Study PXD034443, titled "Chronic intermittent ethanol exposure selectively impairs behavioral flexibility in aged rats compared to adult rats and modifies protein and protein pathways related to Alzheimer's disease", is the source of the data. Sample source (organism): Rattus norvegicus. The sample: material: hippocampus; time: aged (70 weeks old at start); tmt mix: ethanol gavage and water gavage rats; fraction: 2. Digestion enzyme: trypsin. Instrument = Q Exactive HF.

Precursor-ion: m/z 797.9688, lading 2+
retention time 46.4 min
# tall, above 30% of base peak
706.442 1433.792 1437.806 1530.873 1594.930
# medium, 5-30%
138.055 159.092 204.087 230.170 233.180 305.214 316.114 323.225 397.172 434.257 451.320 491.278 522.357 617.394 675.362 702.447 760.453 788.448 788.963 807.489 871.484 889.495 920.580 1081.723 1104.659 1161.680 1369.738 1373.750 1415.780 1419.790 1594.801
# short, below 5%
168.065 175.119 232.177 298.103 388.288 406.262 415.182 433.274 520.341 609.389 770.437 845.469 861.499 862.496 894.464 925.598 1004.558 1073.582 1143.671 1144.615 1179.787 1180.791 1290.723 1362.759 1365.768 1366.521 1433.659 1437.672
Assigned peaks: precursor 1594.93; y4 706.44; b6 889.50; b1 434.26; y1 451.32; y5 807.49; b5 788.45; y9 1161.68; b4 675.36; tag ion 305.21; y6 920.58; b2 491.28; a5 760.45; y8 1104.66; b6-H2O 871.48; y2 522.36; precursor-H2O^2+ 788.96; a1 406.26; b9 1144.62; b5-H2O 770.44; b8 1073.58; a6 861.50; y9-H2O 1143.67; y3 609.39
What it could be: {"[TMTpro]-EGPSLTPSAK[TMTpro]": "99%"}
Modified residues: a TMTpro tag on the N-terminus and a TMTpro tag on K10
Calculated mass: 1593.9223 Da
Share of listed intensity explained: 50%
Bonds covered: 8 of 9
Source protein: Uncharacterized protein (C10h17orf100, A0ABK0M8Q2)
Residues: 63-72
Taxon: Rattus norvegicus
Measured neutral mass: 1593.923 Da